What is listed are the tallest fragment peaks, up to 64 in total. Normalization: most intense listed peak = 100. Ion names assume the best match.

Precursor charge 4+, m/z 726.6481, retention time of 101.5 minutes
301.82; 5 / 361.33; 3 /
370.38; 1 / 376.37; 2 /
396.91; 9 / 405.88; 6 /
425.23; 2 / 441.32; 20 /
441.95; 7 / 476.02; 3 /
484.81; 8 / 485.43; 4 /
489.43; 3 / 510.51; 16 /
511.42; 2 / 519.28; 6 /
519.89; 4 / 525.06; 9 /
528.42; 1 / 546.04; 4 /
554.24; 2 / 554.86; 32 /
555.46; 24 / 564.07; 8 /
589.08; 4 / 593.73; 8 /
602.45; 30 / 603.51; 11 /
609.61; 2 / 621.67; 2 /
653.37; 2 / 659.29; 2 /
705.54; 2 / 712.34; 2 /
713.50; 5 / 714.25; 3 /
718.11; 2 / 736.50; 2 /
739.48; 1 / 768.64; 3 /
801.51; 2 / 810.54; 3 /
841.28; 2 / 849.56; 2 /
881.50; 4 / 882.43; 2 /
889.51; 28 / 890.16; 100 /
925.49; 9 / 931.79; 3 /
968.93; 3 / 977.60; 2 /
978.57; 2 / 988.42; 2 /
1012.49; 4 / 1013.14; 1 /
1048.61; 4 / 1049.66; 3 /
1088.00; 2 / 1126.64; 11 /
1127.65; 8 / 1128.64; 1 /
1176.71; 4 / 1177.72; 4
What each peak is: y(3) +PEK[TMT6plex] = 602.45, y(3)^2 = 301.82, y(14)^2 = 841.28, y(15)^2 +P = 889.51, y(16)^2 +A = 925.49, b(3) +[TMT6plex]-GPG = 441.32, b(8) = 810.54, b(9) +A = 881.50, b(12)^2 +SSA = 564.07, b(20)^2 = 931.79, y(4)-17 = 713.50, a(4) = 510.51, b(12) or y(21)^2 = 1126.64, y(3) isotope = 603.51, b(9) isotope = 882.43
Potential peptides:
1) [TMT6plex]-GPGPGGSAASSAPPAATAQVLQAQPEK[TMT6plex] (90%)
Modifications: a TMT 6/10/11-plex tag on the N-terminus and a TMT 6/10/11-plex tag on K27
Chemical formula: C120[13C]8H209N33[15N]2O41
Monoisotopic mass: 2902.5554 Da
Precursor error: +2.7 ppm
Explained intensity: 34%
Protein match: RING finger protein unkempt homolog (UNK, Q9C0B0)
Position in protein: 4-30
Precursor neutral mass: 2902.563 Da

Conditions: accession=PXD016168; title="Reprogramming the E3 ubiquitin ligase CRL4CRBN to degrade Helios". Species of origin: Homo sapiens. Experimental condition: run type: fraction series; strain: Jurkat; material: cells; health: T-cell acute lymphoblastic leukemia cell line; time: 4 hours; tmt channels: vehicle (DMSO) x3, ALV1 1 µM, ALV2 1 µM; fraction: 20. Proteolytic enzyme: trypsin. Instrument and fragmentation method: Orbitrap Fusion Lumos, CID. Fragment tolerance: 0.5 m/z.